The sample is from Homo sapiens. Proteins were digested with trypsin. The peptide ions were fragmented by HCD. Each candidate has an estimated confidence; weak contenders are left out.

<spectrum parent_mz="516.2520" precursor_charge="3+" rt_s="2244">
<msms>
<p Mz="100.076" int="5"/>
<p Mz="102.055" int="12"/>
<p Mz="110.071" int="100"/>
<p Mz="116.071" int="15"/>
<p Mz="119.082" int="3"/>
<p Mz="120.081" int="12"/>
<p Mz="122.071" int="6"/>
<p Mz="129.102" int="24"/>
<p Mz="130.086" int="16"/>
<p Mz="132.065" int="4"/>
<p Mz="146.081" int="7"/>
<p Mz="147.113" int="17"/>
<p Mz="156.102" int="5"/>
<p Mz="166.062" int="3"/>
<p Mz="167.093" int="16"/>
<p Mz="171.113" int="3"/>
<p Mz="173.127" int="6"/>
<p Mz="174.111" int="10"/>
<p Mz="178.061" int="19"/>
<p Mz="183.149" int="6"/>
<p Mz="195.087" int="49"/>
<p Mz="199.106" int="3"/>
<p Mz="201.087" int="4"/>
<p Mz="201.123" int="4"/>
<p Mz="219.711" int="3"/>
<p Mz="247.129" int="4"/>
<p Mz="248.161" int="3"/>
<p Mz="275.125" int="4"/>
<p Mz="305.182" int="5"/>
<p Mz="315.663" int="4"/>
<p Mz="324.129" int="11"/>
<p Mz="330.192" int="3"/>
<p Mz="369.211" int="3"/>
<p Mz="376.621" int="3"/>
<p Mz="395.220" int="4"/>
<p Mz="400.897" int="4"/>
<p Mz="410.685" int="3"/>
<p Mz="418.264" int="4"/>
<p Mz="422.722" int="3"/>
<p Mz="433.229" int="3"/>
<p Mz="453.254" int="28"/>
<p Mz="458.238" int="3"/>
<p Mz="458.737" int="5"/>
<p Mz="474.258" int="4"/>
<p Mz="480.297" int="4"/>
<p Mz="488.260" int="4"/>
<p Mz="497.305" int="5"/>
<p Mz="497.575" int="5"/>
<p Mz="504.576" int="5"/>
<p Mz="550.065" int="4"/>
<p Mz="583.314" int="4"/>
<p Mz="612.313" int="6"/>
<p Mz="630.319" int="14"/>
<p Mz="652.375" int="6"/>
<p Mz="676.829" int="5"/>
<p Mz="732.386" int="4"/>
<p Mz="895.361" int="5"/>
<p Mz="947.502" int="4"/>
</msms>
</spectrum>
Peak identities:
* 147.11 = y(1)+ +K
* 248.16 = y(2)+ +T
* 305.18 = y(3)+ +G
* 418.26 = y(4)+ +L
* 652.38 = y(6)+ +HP
* 395.22 = y(7)++ +H
* 947.50 = y(9)+ +GT
* 474.26 = y(9)++
* 612.31 = y(11)++ +FE
* 676.83 = y(12)++ +E
* 195.09 = b(2)+ +GH
* 324.13 = b(3)+ +E
* 895.36 = b(8)+
* 129.10 = y(1)-H2O+
* 130.09 = y(1)-NH3+
* 116.07 = y(2)-NH3++
* 201.12 = y(4)-NH3++
* 497.31 = y(5)-H2O+
* 167.09 = a(2)+
* 171.11 = int LG
* 247.13 = int HH-CO
* 275.13 = int HH
* 369.21 = int PLGT
* 102.06 = imm. E
* 110.07 = imm. H
* 120.08 = imm. F
Ranked matches:
- GHEFEGTHHPLGTK | 99%
Chemical formula: C68H99N21O21 | From protein: SAM and SH3 domain-containing protein 1 (SASH1, O94885) | Location: 954-967 | Precursor neutral mass: 1545.734 Da